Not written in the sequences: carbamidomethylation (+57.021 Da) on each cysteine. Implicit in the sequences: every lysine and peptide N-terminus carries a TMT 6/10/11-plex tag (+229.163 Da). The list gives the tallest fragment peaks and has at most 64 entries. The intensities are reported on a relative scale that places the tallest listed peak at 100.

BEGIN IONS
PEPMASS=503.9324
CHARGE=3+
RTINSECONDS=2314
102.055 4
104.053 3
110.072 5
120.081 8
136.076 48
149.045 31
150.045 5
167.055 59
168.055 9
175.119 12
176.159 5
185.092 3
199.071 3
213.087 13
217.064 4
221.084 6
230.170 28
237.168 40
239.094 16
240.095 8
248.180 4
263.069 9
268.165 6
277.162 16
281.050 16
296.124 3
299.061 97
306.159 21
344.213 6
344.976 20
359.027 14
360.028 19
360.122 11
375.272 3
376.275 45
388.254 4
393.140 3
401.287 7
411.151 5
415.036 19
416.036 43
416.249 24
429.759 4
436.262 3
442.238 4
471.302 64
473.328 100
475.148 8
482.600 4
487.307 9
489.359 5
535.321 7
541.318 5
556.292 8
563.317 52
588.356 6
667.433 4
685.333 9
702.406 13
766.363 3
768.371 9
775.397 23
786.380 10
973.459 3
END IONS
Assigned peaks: 376.28 -> y1, 473.33 -> y2, 237.17 -> y2 2+, 588.36 -> y3, 416.25 -> b1, 563.32 -> b2, 775.40 -> b4, 973.46 -> b6-CH4SO, 388.25 -> a1, 535.32 -> a2, 482.60 -> precursor-CH4SO 3+, 360.12 -> int PDM[Oxidation], 475.15 -> int PDM[Oxidation]D, 104.05 -> imm. M, 120.08 -> imm. F, 230.17 -> intact tag
Putative IDs:
1. WFPDM[Oxidation]DPK (0.99)
PTMs: oxidation on M5; Theoretical neutral mass: 1508.7739 Da; Mass error: +1.0 ppm; Backbone bonds with an ion: 6 of 7; Stretches of unproven order: P3-D4

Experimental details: organism=Oceanidesulfovibrio marinus. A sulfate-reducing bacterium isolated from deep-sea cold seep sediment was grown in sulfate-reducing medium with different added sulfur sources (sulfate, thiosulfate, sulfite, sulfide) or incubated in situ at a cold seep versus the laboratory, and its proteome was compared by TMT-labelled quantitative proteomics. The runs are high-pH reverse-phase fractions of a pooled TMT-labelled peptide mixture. Cells lysed by sonication in 8 M urea; reduced, alkylated, trypsin digested; TMT labelled, pooled; high-pH reverse-phase fractionation; nanoLC-MS/MS on Q Exactive Plus, NSI positive mode, data-dependent acquisition. Sample conditions: run type: fraction series; strain: CS1; material: cells. Digestion enzyme: trypsin. For these measurements the instrument was Q Exactive Plus and fragmentation was done by HCD.